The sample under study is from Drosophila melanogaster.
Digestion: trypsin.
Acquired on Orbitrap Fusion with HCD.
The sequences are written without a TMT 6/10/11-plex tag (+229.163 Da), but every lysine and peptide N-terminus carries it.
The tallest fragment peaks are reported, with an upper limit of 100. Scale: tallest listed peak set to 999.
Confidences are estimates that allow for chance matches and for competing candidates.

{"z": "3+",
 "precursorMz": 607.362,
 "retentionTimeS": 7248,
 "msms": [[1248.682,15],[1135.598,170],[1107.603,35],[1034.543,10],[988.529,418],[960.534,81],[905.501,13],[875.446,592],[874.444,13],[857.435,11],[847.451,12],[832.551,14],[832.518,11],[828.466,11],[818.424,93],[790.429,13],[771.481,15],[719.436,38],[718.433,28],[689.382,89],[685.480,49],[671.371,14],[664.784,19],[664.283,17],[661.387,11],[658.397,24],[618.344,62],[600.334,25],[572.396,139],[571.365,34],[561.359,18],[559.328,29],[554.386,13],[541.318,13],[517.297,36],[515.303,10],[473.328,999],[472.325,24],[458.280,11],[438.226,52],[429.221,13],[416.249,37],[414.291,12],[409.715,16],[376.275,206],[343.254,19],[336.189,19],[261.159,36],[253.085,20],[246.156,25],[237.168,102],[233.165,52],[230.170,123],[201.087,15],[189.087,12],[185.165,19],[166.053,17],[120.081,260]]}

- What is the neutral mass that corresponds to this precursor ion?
  In daltons, 1819.064, from (m/z − 1.00728) × 3.

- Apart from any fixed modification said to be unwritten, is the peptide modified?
  Modifications to report: none.

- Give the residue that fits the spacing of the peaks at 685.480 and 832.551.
  gap=147.071; residue=phenylalanine (F); residue mass=147.068

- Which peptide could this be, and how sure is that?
  WTTAEGLFIVPK
ID confidence: 99%
Not ruled out: none close

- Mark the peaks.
  120.081 imm F; 201.087 internal-AE; 230.170 intact tag; 233.165 internal-LF-CO; 237.168 y2^2; 261.159 internal-LF; 376.275 y1; 416.249 b1; 473.328 y2; 517.297 b2; 554.386 y3-H2O; 572.396 y3; 600.334 b3-H2O; 618.344 b3; 661.387 a4; 671.371 b4-H2O; 685.480 y4; 689.382 b4; 790.429 a5; 818.424 b5; 832.551 y5; 847.451 a6; 857.435 b6-H2O; 875.446 b6; 960.534 a7; 988.529 b7; 1107.603 a8; 1135.598 b8; 1248.682 b9

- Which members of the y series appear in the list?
  y1, y2, y3, y4 and y5.

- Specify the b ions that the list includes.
  b1, b2, b3, b4, b5, b6, b7, b8 and b9.